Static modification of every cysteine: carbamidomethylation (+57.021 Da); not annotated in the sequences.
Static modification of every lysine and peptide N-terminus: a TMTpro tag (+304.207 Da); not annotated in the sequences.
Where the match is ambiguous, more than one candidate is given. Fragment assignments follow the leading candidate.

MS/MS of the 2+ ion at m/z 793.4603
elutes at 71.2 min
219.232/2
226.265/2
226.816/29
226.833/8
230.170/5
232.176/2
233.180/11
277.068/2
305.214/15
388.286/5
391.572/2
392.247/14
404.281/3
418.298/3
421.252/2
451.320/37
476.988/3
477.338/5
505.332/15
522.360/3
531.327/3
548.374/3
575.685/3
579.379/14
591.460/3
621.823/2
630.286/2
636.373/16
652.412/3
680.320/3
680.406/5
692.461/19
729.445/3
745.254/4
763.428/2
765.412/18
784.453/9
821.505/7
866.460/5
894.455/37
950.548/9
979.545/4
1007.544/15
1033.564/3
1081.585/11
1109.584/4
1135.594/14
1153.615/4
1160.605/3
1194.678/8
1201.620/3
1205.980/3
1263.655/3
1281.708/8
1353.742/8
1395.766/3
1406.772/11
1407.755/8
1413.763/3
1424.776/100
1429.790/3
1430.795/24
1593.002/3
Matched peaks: y1 +K = 451.320, y2 +Q = 579.379, y3 +L = 692.461, y4 +E = 821.505, y5 +E = 950.548, y6 +M = 1081.585, y7 +L = 1194.678, b1 +S = 392.247, b2 +L = 505.332, b3 +M = 636.373, b4 +E = 765.412, b5 +E = 894.455, b6 +L = 1007.544, b7 +Q = 1135.594, a2 = 477.338, a5 = 866.460, a6 = 979.545, prec-H2O^2+ = 784.453, tag ion = 305.214
Assignment: SLMEELQK
How sure: 0.99
Runners-up: nothing close
Molecular formula: C57[13C]14H122N12[15N]4O21S; Precursor error: +1.1 ppm; Explained intensity: 46%; Protein: DNA mismatch repair protein MutS (mutS, Q6MLQ3); Protein's organism: Bdellovibrio bacteriovorus; Precursor neutral mass: 1584.906 Da

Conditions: The origin of the sample is Bdellovibrio bacteriovorus HD100. Sample details: strain: HD100 and K-12 MG1655; material: cell pellet; genotype: wild type; medium: Ca/HEPES buffer. The proteins underwent trypsin digestion. These spectra were measured on Orbitrap Fusion Lumos.